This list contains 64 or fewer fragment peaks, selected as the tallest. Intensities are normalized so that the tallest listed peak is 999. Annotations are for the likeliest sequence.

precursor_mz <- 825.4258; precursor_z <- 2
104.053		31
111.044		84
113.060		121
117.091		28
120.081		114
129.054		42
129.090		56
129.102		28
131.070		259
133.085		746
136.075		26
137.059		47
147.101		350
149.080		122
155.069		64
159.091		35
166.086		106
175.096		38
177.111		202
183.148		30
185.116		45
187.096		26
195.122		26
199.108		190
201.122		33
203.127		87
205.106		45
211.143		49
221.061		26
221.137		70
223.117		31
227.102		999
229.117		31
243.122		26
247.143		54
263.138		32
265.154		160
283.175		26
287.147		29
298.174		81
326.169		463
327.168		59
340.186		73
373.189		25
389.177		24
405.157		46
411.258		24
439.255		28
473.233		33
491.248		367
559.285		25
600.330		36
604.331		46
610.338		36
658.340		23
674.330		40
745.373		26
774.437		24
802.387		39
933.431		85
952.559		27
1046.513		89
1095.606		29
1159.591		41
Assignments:
| m/z | ion |
|---|---|
| 104.05 | immonium M |
| 120.08 | immonium F |
| 159.09 | immonium W |
| 166.09 | y1 |
| 247.14 | y2-H2O |
| 265.15 | y2 |
| 405.16 | b3 |
| 473.23 | y4-H2O |
| 491.25 | y4 |
| 604.33 | y5 |
| 674.33 | b6 |
| 745.37 | b7 |
| 802.39 | b8 |
| 933.43 | b9 |
| 1046.51 | b10 |
| 1159.59 | b11 |
Shortlist:
1) WAM[Oxidation]LGVAGMLLPEVF (90%)
2) W[Oxidation]AMLGVAGMLLPEVF (5%)
Chemical formula: C78H120N16O19S2
Error: +0.8 ppm
Share of listed intensity explained: 21%
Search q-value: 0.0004
Protein: Chlorophyll a-b binding protein 4, chloroplastic (LHCA4, P27521)
Protein's organism: Arabidopsis thaliana
Neutral mass: 1648.837 Da
Residues the ladder does not order: W1-M3, L4-V6, P12-E13

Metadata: The sample was taken from Arabidopsis thaliana. Anthers at flower stages 12-15 were collected; proteins were immunoprecipitated via the FLAG or GFP tag and analysed by LC-MS/MS on an LTQ instrument. The proteins had been digested by trypsin. Acquisition: HCD on LTQ.